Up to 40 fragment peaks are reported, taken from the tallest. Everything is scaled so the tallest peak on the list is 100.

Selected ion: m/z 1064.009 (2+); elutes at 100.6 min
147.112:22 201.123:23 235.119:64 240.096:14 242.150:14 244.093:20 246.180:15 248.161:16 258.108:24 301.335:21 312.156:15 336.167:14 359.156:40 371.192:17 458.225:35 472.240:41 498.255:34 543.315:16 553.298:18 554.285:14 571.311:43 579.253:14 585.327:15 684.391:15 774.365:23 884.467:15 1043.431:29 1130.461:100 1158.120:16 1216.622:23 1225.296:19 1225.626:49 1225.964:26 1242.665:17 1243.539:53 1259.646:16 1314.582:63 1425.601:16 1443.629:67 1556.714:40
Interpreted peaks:
y1	147.112
y2	248.161
y4	498.255
y6	774.365
y9	1043.431
y10	1130.461
y11	1243.539
y12	1314.582
y13	1443.629
y14	1556.714
b2	201.123
b4	458.225
b5	571.311
b6	684.391
b8	884.467
b3-H2O	312.156
b5-H2O	553.298
b5-NH3	554.285
a5	543.315
internal EQ-H2O	240.096
internal QL	242.150
internal EQ	258.108
internal TEQ	359.156
internal EQL	371.192
internal TEQL	472.240
Putative peptide: VTEQLIEAISN[Ammonia-loss]GDFESYTK [0.70]

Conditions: The biological material was derived from Mus musculus. The sample: strain: C57BL/10J; extract: SDS lysate, MED FASP LysC and trypsin digest. Digestion of the proteins employed trypsin. Spectra were recorded on Q Exactive HF using HCD fragmentation.